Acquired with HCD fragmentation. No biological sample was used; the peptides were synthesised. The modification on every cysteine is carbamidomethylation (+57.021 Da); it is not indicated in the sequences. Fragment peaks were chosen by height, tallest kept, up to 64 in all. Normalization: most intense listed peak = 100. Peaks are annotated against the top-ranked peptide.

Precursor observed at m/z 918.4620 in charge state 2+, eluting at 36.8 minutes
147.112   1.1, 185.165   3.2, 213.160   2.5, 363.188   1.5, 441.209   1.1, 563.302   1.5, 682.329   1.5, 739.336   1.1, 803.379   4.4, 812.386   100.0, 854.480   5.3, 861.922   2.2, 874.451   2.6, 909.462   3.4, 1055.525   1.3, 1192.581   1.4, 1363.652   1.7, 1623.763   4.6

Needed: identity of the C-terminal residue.
The residue is lysine (K).

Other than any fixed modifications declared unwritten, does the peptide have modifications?
None.

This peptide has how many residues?
Residues: 16.

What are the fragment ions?
  812.386 y14^2
  1623.763 y14
  803.379 y14-18^2
  909.462 precursor-18^2
  185.165 a2
  213.160 b2
  861.922 y15^2
  1363.652 y12
  563.302 y5
  682.329 y12^2
  363.188 y3
  1192.581 y10
  1055.525 y9
  147.112 y1

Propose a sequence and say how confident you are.
LVPYGNHSYLESLTDK (almost certain)

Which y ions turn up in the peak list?
y1, y3, y5, y9, y10, y12, y14 and y15.

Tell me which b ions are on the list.
b2.

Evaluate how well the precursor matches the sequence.
m/z calculated: 918.4623. Resulting error: -0.4 ppm.